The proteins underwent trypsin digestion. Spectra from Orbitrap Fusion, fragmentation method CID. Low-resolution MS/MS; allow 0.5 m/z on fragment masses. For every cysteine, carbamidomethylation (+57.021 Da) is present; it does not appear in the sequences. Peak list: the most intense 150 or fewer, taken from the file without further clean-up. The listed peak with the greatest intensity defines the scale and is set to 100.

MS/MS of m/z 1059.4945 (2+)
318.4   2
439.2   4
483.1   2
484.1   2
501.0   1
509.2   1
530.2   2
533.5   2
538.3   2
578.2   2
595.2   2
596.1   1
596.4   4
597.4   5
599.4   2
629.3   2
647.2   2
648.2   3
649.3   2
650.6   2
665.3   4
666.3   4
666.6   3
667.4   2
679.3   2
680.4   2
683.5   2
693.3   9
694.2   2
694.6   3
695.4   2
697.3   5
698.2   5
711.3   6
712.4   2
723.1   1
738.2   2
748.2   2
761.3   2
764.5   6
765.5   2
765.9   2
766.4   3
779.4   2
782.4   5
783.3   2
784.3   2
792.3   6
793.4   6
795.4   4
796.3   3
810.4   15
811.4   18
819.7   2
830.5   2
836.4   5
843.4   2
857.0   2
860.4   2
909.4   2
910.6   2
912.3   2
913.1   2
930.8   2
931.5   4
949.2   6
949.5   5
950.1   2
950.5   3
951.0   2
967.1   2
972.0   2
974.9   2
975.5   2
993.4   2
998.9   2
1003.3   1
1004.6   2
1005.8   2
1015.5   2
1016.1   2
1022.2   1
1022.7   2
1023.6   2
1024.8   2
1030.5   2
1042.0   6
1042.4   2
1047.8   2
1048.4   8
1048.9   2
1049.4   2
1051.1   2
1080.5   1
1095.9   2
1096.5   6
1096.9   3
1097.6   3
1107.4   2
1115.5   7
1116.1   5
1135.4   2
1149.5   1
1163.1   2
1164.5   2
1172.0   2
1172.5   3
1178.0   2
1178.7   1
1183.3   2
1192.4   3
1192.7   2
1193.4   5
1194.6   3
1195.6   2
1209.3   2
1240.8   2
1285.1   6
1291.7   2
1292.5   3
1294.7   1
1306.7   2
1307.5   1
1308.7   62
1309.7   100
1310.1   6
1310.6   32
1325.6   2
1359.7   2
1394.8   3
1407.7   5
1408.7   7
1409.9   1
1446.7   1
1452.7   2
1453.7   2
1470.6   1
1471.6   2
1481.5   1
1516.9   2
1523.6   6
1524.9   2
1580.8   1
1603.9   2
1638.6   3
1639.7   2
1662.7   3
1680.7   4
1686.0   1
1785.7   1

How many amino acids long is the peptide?
18 residues.

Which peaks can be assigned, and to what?
439.2 = y(3), 538.3 = y(4), 666.3 = y(5), 795.4 = y(6), 1096.5 = y(9), 1308.7 = y(11), 1407.7 = y(12), 596.4 = b(5), 711.3 = b(6), 810.4 = b(7), 648.2 = y(5)-H2O, 811.4 = y(14)-NH3^2, 578.2 = b(5)-H2O, 693.3 = b(6)-H2O, 792.3 = b(7)-H2O, 1004.6 = b(9)-H2O, 1192.4 = b(11)-H2O, 1662.7 = b(15)-NH3, 782.4 = a(7), 694.2 = b(6)-H2O 13C, 712.4 = b(6) 13C

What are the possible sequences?
IGFYDDVPDSTIEQVYEK
Match confidence: 99%